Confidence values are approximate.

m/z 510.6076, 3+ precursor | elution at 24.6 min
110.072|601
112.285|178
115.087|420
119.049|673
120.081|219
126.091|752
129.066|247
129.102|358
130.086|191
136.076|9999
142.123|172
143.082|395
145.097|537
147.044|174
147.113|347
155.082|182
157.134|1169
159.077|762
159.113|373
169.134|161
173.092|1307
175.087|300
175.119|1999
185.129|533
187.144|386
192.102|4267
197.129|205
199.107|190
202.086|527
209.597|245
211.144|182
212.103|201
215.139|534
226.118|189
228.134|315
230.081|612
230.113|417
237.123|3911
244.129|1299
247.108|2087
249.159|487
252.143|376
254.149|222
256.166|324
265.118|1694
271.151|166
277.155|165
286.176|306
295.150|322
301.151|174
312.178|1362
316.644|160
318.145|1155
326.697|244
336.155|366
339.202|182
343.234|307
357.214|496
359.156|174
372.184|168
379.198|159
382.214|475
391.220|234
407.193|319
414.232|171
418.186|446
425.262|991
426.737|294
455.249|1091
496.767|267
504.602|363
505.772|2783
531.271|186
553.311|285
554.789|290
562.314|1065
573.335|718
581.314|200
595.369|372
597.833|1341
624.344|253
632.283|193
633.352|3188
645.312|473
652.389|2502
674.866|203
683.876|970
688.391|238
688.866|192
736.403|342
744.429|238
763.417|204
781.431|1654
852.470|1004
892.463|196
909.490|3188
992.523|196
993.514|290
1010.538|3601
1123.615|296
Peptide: YTAAITGAEGK(ac)IHR
Probability: 0.90
Modified residues: acetylation on K11
Theoretical neutral mass: 1528.7998 Da
Cleavages seen: 13 of 13
Measured neutral mass: 1528.801 Da
Order taken from the database: none
Peak identities: imm(H) = 110.072, int AA-28 = 115.087, imm(K(ac)-17) = 126.091, int GA = 129.066, imm(Y) = 136.076, int AA = 143.082, int TA-28 = 145.097, int TA-18 = 155.082, int AI-28 = 157.134, int TG = 159.077, int TA = 173.092, y1 = 175.119, int AI = 185.129, int IT-28 = 187.144, int IT-18 = 197.129, int TGA-18 = 212.103, int IT = 215.139, int TAA-18 = 226.118, int GK(ac) = 228.134, int TGA = 230.113, a2 = 237.123, int TAA = 244.129, b2-18 = 247.108, int AAI = 256.166, b2 = 265.118, int AIT = 286.176, y2-17 = 295.150, y2 = 312.178, b3-18 = 318.145, y5^2 = 326.697, b3 = 336.155, int TAAI = 357.214, int TGAE = 359.156, a4 = 379.198, y6-18^2 = 382.214, y6^2 = 391.220, b4 = 407.193, y3 = 425.262, y7^2 = 426.737, y8^2 = 455.249, y9-18^2 = 496.767, precursor-18^3 = 504.602, y9^2 = 505.772, y10-18^2 = 553.311, y10^2 = 562.314, y4 = 595.369, y11^2 = 597.833, y12-18^2 = 624.344, y12^2 = 633.352, y5 = 652.389, y13-18^2 = 674.866, y13^2 = 683.876, y6-18 = 763.417, y6 = 781.431, y7 = 852.470, y8-17 = 892.463, y8 = 909.490, y9-18 = 992.523, y9-17 = 993.514, y9 = 1010.538, y10 = 1123.615

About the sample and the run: The proteins underwent trypsin digestion. Acquired with HCD fragmentation.